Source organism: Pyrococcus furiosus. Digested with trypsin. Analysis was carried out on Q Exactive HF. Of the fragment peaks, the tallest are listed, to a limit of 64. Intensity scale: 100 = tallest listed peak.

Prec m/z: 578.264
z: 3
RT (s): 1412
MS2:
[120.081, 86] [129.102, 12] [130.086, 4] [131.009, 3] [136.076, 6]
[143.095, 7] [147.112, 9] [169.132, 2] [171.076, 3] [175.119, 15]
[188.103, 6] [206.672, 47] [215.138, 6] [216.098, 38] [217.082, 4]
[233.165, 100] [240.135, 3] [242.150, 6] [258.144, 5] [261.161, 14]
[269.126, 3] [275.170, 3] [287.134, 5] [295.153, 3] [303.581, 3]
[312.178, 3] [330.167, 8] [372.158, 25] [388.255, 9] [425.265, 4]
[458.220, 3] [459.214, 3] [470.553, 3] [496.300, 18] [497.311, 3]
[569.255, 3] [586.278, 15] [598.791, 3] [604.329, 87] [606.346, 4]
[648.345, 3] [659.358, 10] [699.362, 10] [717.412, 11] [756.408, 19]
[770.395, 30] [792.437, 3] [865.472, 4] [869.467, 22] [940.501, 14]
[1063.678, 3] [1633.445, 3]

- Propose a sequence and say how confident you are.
  EIM(ox)M(ox)PNDNPYALHR [high]

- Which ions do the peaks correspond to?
  b3-H2O 372.158 | y6 756.408 | y4 496.300 | y1 175.119 | y5 659.358 | a2 215.138 | imm Y 136.076 | y3 425.265 | y2-NH3 295.153 | y4-NH3²⁺ 240.135 | y2 312.178 | y10²⁺ 598.791